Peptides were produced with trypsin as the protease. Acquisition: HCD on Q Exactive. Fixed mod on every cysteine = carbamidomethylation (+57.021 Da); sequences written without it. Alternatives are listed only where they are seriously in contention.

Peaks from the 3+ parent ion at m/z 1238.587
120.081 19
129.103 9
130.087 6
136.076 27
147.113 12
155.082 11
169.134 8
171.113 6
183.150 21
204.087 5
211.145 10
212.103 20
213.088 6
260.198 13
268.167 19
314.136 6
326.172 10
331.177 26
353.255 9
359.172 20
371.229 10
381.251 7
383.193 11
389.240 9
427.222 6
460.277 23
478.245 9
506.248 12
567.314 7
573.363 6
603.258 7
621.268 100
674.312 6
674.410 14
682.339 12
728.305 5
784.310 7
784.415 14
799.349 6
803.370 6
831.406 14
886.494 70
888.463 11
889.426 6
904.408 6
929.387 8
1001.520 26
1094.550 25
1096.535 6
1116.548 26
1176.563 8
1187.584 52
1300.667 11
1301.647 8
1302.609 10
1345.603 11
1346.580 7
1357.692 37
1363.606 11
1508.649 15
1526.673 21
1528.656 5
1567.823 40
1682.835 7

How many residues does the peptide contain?
36 residues in total.

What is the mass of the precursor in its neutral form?
Multiplying (m/z − 1.00728) by 3 gives a neutral mass of 3712.739 Da.

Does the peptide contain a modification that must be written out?
No reportable modification.

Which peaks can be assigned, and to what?
147.113,y1
260.198,y2
389.240,y3
460.277,y4
573.363,y5
674.410,y6
886.494,y8
1001.520,y9
1116.548,y10
1187.584,y11
1300.667,y12
1357.692,y13
1567.823,y15
784.415,y15^2+
1682.835,y16
1094.550,y21^2+
674.312,b7
803.370,b8
904.408,b9
1363.606,b14
1526.673,b15
129.103,y1-18
130.087,y1-17
371.229,y3-18
1345.603,b14-18
1508.649,b15-18
155.082,int. GP
171.113,int. LG
183.150,int. PL-28
211.145,int. PL
212.103,int. PGG
213.088,int. DP
268.167,int. PLG
314.136,int. PDT
326.172,int. PVE
359.172,int. PGGF
381.251,int. PLGL
383.193,int. EGPV
427.222,int. PVET
567.314,int. PLGLAD
621.268,int. PGGFFD
120.081,immonium F
136.076,immonium Y

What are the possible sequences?
  YAGEGPVETSGDSLYPGGFFDPLGLADDPDTLAELK, confident